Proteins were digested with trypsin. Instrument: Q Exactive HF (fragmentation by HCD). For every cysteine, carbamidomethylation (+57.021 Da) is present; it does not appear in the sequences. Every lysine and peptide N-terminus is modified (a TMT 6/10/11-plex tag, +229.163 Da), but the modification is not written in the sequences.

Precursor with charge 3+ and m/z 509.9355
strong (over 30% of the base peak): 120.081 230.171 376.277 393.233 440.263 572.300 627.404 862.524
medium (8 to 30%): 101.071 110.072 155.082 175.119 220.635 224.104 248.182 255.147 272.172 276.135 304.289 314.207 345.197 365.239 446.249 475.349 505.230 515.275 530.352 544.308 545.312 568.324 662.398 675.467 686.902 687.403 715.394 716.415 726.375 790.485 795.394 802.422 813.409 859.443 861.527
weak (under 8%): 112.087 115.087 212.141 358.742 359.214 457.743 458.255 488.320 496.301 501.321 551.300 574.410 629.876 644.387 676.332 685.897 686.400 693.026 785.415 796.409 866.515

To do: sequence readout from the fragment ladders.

Precursor m/z 509.9355 at 3+ works out to 1526.785 Da neutral mass.

The y series is read from the C-terminus and starts from water plus a proton (19.018):
y1 175.119: +156.101 = R
y2 272.172: +97.053 = P
y4 440.263: +168.091 = a gap (could be A + P, in either order)
y5 568.324: +128.061 = Q
y6 715.394: +147.070 = F
y7 802.422: +87.028 = S
y8 859.443: +57.021 = G
From the last y ion to the whole peptide (MH+): 668.35 = a stretch that the mass alone does not identify

b series | from N-terminus | start H+ (1.007):
b ion 458.255: +457.248 = a gap (could be M + P, or N + N, after taking off the terminal +229.16, in either order)
b ion 515.275: +57.020 = G
b ion 572.300: +57.025 = G
b ion 726.375: +154.075 = a gap (could be G + P, in either order)
b ion 813.409: +87.034 = S

Across the two ladders, b 572.300 to the complement of y 859.443: 97.06 = P

Together the steps give [gap 457.248]GGPGSFQ[gap 168.091]PR, with each open stretch written as its mass.

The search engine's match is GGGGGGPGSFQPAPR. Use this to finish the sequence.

Gap 457.248 -> [TMT6plex]-GGGG (457.249)
Gap 168.091 -> PA (168.090)
Calculated mass 1526.779 Da; observed 1526.785 Da.

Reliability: secure, 99%
Annotation:
101.071,immonium Q
112.087,immonium R-NH3
120.081,immonium F
155.082,internal GP
175.119,y1
220.635,y4²⁺
230.171,whole tag
255.147,y2-NH3
272.172,y2
276.135,internal FQ
440.263,y4
458.255,b4
515.275,b5
544.308,a6
551.300,y5-NH3
568.324,y5
572.300,b6
715.394,y6
726.375,b8
785.415,a9
795.394,b9-H2O
802.422,y7
813.409,b9
859.443,y8